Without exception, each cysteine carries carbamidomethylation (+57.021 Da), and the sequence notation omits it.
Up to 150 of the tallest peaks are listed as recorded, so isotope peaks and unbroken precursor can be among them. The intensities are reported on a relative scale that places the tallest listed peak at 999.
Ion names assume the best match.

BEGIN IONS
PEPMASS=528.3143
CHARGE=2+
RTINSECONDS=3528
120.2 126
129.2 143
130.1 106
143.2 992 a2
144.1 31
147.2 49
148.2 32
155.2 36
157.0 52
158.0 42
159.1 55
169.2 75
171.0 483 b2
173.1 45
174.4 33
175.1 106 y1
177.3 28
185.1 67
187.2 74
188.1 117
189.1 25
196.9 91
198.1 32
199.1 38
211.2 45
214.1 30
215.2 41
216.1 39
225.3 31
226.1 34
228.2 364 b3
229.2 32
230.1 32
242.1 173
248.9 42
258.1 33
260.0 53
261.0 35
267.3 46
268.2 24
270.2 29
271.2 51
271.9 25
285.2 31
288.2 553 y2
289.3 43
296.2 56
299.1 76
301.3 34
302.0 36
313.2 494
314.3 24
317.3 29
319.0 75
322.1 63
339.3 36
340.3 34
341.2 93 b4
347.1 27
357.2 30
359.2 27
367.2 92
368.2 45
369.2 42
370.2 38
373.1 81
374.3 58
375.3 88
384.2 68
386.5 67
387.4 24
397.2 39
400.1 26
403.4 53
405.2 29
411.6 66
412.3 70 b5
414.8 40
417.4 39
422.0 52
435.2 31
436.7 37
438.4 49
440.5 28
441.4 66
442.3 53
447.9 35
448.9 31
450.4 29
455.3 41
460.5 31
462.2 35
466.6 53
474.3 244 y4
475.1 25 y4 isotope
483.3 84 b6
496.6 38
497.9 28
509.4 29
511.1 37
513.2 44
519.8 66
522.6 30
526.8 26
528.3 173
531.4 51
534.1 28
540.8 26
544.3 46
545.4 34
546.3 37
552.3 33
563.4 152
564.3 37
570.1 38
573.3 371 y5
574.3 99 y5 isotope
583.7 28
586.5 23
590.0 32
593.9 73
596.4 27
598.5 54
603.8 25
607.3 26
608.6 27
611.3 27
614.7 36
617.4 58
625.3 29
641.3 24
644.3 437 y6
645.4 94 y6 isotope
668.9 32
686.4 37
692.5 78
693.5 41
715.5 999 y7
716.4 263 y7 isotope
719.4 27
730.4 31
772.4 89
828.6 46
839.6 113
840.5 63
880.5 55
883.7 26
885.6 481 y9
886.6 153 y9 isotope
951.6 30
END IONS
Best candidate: AVGIAAVADLR (confidence 0.99)
Mods: none | Chemical formula: C46H82N14O14 | Error: +0.5 ppm | Explained intensity: 47% | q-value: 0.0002 | Species: Methylorubrum extorquens

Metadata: Organism of origin: Methylorubrum extorquens PA1. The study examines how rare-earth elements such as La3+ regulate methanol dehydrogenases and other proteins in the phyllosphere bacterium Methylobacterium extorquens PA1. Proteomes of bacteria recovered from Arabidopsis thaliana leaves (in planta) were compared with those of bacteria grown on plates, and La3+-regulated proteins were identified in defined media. Sample conditions: strain: PA1; material: bacterial cells. Proteolytic enzyme: trypsin. Spectra were recorded on Orbitrap Fusion using HCD fragmentation. Fragment tolerance: 0.5 m/z.